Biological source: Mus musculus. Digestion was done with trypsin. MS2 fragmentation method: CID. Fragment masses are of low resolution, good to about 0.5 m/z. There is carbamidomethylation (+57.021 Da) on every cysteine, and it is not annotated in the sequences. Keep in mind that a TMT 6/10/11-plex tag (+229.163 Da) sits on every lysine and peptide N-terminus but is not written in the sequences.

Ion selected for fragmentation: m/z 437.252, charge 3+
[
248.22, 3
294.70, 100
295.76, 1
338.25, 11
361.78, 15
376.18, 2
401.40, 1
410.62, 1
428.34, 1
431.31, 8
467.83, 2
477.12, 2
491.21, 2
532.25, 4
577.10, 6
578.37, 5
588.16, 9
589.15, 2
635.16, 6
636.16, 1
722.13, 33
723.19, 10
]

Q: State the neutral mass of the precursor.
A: Multiplying (m/z − 1.00728) by 3 gives a neutral mass of 1308.734 Da.

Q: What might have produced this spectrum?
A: YEISPDK
P(correct): 0.95

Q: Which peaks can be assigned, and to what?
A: {"376.18": "y1", "588.16": "y3", "294.70": "y3++", "338.25": "y4++", "635.16": "b3", "722.13": "b4", "361.78": "b4++", "431.31": "precursor-H2O+++", "589.15": "y3 13C", "636.16": "b3 13C", "723.19": "b4 13C"}

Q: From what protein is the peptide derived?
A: A-type potassium channel modulatory protein DPP6 (Dpp6, Q9Z218), residues 131 to 137.

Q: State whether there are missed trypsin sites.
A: It has none.

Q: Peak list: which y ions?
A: y1, y3 and y4.

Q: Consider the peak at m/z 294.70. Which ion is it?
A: m/z 294.70 is identified as y3++, representing the last 3 residues (PDK), charge 2+.